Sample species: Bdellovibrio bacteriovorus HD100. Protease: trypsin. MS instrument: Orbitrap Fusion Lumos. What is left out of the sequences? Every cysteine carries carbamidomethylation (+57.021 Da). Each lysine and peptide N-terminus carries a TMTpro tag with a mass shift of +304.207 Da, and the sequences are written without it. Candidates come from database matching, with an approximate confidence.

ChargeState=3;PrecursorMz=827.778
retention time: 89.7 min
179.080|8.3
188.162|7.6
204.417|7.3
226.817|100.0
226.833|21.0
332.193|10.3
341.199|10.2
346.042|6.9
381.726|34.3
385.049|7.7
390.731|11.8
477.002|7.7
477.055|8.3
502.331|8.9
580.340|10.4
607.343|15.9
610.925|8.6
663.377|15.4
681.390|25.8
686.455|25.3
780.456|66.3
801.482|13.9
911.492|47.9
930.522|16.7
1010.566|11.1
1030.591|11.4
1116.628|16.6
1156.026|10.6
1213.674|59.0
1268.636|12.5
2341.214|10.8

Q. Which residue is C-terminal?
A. R, arginine.

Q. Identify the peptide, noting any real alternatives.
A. FQTVMVEEPSVEDAITILR [very high, 99%]

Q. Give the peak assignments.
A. b4 (780.456), y11 (1213.674), b5 (911.492), b3 (681.390), y6 (686.455), y8 (930.522), y10 (1116.628), y11^2+ (607.343), b3-H2O (663.377), y7 (801.482), b8 (1268.636), b6 (1010.566), b2 (580.340), y4 (502.331)